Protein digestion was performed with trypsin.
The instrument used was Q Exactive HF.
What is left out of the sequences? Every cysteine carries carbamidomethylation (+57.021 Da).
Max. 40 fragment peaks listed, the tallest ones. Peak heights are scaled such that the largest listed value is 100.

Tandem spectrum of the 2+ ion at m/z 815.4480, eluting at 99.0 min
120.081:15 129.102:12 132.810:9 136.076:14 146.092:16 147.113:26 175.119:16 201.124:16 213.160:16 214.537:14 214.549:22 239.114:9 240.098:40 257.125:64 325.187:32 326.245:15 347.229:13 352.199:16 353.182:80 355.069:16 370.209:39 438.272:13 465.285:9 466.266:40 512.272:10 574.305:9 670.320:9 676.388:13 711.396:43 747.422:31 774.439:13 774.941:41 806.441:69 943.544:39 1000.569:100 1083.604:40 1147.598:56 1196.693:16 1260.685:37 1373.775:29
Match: QQLLM(ox)GPVASLESIK (very strong)
Modified residues: oxidation on M5
Theoretical neutral mass: 1628.8807 Da
Error: +0.4 ppm
Explained intensity: 76%
Cleavages seen: 9 of 14
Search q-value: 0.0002
Identified fragments: y1-H2O (129.102) | y1 (147.113) | int SL (201.124) | b2-H2O (239.114) | b2-NH3 (240.098) | b2 (257.125) | int GPVA (325.187) | y3 (347.229) | b3-H2O (352.199) | b3-NH3 (353.182) | b3 (370.209) | b4-H2O (465.285) | b4-NH3 (466.266) | y11^2+ (574.305) | b6-NH3 (670.320) | y6 (676.388) | y7 (747.422) | prec-H2O^2+ (806.441) | y9 (943.544) | y10 (1000.569) | y11-CH4SO (1083.604) | y11 (1147.598) | y12-CH4SO (1196.693) | y12 (1260.685) | y13 (1373.775)